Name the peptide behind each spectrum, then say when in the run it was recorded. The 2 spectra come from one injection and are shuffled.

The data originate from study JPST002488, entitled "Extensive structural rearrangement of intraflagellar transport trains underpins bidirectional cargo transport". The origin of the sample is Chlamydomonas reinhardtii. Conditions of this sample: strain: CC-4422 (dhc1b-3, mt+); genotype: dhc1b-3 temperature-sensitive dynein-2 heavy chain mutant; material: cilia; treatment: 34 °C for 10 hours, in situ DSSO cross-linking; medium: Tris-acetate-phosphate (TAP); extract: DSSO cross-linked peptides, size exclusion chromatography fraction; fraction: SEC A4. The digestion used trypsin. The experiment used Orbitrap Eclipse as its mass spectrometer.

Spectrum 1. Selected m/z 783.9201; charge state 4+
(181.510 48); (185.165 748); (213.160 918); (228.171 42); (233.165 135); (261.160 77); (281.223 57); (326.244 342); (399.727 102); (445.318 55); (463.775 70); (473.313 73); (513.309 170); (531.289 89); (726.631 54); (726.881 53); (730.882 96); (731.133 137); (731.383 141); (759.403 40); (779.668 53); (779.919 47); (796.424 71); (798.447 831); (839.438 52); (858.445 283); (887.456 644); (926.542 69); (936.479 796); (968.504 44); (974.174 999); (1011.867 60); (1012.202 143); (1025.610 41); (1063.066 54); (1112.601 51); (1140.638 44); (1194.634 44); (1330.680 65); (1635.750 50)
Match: VLLFSGEYVEEERQLTVDVKPGLPTGTR, 99%
Identified fragments:
- y26 3+, 974.174
- b2, 213.160
- y8, 798.447
- y25 3+, 936.479
- a2, 185.165
- y24 3+, 887.456
- b3, 326.244
- y23 3+, 858.445
- y10 2+, 513.309
- y27 3+ isotope, 1012.202
- y26 4+ 2nd isotope, 731.383
- y26 4+ isotope, 731.133
- internal LF-CO, 233.165
- y8 2+, 399.727
- y26 4+, 730.882
- y5, 531.289
- internal LF, 261.160
- b4, 473.313
- y21 3+, 796.424
- y9 2+, 463.775
- y9, 926.542
- y24 2+, 1330.680
- y27 3+, 1011.867
- a4, 445.318
- y19 2+, 1063.066
- precursor-NH3 4+, 779.668
- y22 3+, 839.438
- y20 2+, 1112.601
- precursor-NH3 4+ isotope, 779.919
- y11, 1140.638
- internal VK, 228.171
- y10, 1025.610
RT: 37.0 min

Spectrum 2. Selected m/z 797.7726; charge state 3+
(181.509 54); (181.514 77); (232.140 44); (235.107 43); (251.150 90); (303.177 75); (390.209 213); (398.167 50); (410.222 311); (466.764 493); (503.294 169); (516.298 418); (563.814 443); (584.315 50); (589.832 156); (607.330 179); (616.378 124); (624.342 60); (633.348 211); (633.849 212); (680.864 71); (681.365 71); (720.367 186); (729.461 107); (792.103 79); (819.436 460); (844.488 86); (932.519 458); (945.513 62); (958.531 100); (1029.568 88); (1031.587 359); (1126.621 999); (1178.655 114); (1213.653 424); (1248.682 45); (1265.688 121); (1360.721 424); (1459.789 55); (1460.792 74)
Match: LHSAPVDVLVFSPANDLLLSAGR, 99%
Identified fragments:
- y11, 1126.621
- b9 2+, 466.764
- b8, 819.436
- b9, 932.519
- y11 2+, 563.814
- y12, 1213.653
- y13, 1360.721
- b10 2+, 516.298
- b10, 1031.587
- b8 2+, 410.222
- y4, 390.209
- b12 2+ isotope, 633.849
- b12 2+, 633.348
- b7, 720.367
- y12 2+, 607.330
- y5, 503.294
- b11 2+, 589.832
- y6, 616.378
- b12, 1265.688
- b11, 1178.655
- y7, 729.461
- y9, 958.531
- b2, 251.150
- y10, 1029.568
- y8, 844.488
- precursor-NH3 3+, 792.103
- y3, 303.177
- y14 isotope, 1460.792
- y13 2+ isotope, 681.365
- y13 2+, 680.864
- b12-H2O 2+, 624.342
- y14, 1459.789
- internal PAND, 398.167
- y2, 232.140
- internal FS, 235.107
RT: 55.1 min